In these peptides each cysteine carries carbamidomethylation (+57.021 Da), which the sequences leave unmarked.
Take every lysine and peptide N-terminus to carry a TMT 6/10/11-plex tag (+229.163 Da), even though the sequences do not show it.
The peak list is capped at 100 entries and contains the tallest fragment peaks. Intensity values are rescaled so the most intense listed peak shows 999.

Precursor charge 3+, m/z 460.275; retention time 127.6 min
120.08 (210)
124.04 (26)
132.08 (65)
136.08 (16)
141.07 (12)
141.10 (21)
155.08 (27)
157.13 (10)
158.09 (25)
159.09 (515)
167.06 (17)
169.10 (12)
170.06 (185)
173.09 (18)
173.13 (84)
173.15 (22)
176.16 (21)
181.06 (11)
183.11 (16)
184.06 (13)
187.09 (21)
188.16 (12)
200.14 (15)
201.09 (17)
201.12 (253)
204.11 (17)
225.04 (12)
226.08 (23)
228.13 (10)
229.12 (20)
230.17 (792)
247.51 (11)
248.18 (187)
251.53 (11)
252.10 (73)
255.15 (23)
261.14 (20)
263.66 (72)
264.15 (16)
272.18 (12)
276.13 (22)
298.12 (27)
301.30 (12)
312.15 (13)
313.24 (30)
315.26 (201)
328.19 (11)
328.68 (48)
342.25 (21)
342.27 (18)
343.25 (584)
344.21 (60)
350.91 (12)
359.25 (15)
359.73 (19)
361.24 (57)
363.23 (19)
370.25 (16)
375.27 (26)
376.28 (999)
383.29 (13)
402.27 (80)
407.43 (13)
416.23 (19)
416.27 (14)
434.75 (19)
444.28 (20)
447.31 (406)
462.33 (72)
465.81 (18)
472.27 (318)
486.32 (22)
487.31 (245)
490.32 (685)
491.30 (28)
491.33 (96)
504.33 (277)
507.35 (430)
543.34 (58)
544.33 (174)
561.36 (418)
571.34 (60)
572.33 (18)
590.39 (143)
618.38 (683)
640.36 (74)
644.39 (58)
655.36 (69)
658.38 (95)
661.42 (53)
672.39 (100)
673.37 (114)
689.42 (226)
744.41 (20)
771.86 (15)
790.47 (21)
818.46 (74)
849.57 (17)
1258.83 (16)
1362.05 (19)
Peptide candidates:
1. IFQAENAK (prob. 99%)
Modifications: only the fixed ones; Theoretical neutral mass: 1377.8022 Da; Matched intensity: 58%; Backbone bonds with an ion: 7 of 7; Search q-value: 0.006
Assignments: 376.28: y1 +K, 447.31: y2 +A, 561.36: y3 +N, 343.25: b1 +I, 490.32: b2 +F, 618.38: b3 +Q, 689.42: b4 +A, 818.46: b5 +E, 359.25: y1-NH3, 543.34: y3-H2O, 544.33: y3-NH3, 673.37: y4-NH3, 744.41: y5-NH3, 672.39: b4-NH3, 315.26: a1, 462.33: a2, 590.39: a3, 661.42: a4, 790.47: a5, 173.09: int AE-CO, 201.09: int AE, 276.13: int FQ, 120.08: imm F, 230.17: cleaved tag

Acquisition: In terms of species, the sample is from Homo sapiens. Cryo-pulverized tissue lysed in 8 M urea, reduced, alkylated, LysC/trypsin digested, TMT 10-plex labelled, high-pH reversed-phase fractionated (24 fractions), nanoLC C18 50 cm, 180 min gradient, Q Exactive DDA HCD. The sample: material: lung tissue; clinical group: never-smoker lung adenocarcinoma without EGFR or ALK alteration; extract: tryptic peptides, high-pH reversed-phase fraction, global proteome; fraction: 11. Protease: trypsin. Peptides were fragmented with HCD and the spectra were recorded on Q Exactive.